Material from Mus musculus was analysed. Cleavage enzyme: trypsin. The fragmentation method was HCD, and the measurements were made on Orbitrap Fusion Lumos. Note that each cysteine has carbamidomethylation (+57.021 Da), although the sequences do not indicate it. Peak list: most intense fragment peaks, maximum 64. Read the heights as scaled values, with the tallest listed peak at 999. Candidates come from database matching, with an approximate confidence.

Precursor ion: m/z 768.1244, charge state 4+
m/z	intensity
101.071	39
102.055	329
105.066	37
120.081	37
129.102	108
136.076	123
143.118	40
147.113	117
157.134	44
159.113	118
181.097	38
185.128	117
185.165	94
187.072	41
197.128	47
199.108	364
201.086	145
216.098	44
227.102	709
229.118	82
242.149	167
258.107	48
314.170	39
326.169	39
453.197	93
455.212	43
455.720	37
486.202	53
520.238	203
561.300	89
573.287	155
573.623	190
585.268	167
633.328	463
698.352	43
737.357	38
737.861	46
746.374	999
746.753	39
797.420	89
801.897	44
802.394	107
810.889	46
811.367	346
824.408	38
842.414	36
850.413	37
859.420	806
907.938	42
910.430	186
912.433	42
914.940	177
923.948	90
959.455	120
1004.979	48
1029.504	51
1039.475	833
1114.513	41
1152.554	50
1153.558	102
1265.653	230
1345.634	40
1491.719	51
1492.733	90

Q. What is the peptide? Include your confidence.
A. VPVCEPEVELAEPEPEPELEHVREEK (confidence 0.98)

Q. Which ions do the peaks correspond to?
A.
y12(2+)	746.37
b9	1039.48
y14(2+)	859.42
int. EP	227.10
y10(2+)	633.33
int. EP-CO	199.11
b7	811.37
imm. E	102.06
y10	1265.65
y14(3+) M+1	573.62
b8	910.43
y15-H2O(2+)	914.94
b5	585.27
y14(3+)	573.29
int. AE	201.09
y16(2+)	959.46
int. LA	185.13
y1	147.11
y1-H2O	129.10
y13-NH3(2+)	802.39
int. EPEP	453.20
y12 M+1	1492.73
y15(2+)	923.95
y6	797.42
y4	561.30
int. EV	229.12
int. PVCE	486.20
y12	1491.72
b10	1152.55
b2	197.13
y12-NH3(2+)	737.86
y13(2+)	810.89
int. LA-CO	157.13
y13-H2O(2+)	801.90
int. EPEV	455.21
int. PEV	326.17
int. ELA	314.17
y12-H2O(2+)	737.36
y14-H2O(2+)	850.41